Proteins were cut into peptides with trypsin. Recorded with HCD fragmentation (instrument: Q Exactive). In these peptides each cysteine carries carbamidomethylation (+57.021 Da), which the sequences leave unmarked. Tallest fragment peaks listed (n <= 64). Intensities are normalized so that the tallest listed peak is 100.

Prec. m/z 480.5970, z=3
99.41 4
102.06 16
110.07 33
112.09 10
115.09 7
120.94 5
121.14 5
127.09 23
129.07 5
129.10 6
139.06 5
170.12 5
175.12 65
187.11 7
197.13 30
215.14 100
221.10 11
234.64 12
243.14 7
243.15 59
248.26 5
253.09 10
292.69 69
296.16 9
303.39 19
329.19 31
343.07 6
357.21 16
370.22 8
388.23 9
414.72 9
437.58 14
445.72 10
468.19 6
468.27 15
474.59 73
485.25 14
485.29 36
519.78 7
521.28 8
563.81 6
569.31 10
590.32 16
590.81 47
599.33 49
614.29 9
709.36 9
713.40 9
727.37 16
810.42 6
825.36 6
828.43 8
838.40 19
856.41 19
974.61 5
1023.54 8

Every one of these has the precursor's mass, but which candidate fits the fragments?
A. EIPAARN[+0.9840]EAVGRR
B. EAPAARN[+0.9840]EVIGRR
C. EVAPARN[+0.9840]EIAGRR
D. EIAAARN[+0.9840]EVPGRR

Best fit: D
Compare the matched b and y ions: 3 for A, 1 for B, 1 for C and 13 for D.

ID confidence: 0.99
Assigned peaks: a(1)+ 102.06, immonium R-NH3 112.09, y(1)+ 175.12, int VP 197.13, a(2)+ 215.14, y(4)-NH3++ 234.64, b(2)+ 243.14, y(4)++ 243.15, y(5)++ 292.69, b(3)-H2O+ 296.16, y(6)++ 357.21, int AAAR 370.22, y(7)++ 414.72, y(12)+++ 437.58, y(4)-NH3+ 468.27, precursor-H2O+++ 474.59, y(4)+ 485.29, y(9)-NH3++ 519.78, y(10)++ 563.81, y(11)-H2O++ 590.32, y(11)-NH3++ 590.81, y(11)++ 599.33, b(7)-H2O+ 709.36, y(6)+ 713.40, b(7)+ 727.37, y(7)-H2O+ 810.42, y(7)+ 828.43, b(8)-H2O+ 838.40, b(8)+ 856.41